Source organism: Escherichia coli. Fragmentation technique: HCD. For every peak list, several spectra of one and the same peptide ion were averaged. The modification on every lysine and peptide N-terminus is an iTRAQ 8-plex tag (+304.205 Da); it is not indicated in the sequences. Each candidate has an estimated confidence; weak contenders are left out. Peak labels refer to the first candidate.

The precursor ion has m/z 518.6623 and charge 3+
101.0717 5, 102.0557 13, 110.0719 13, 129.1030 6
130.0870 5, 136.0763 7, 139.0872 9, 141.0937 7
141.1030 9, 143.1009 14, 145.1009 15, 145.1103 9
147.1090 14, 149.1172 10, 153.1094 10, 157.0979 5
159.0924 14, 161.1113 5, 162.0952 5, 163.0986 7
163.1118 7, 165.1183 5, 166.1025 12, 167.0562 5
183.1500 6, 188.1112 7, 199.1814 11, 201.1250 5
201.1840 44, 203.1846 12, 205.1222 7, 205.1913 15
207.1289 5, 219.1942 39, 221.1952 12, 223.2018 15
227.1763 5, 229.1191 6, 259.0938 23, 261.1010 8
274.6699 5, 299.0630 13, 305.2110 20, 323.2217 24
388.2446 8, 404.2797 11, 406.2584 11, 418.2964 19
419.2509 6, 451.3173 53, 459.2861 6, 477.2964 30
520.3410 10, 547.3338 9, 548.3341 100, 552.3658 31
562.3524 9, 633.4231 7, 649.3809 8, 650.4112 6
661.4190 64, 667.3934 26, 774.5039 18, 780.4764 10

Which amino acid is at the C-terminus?
K, lysine.

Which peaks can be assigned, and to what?
y1 +K 451.3173, y2 +T 552.3658, y3 +D 667.3934, y4 +L 780.4764, b1 +T 406.2584, b2 +A 477.2964, b3 +A 548.3341, b4 +I 661.4190, b5 +L 774.5039, y3-18 649.3809, b2-18 459.2861, a3 520.3410, a4 633.4231, whole tag 305.2110

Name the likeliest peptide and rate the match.
TAAILLDTK (near certain, 99%)

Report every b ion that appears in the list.
b1, b2, b3, b4 and b5.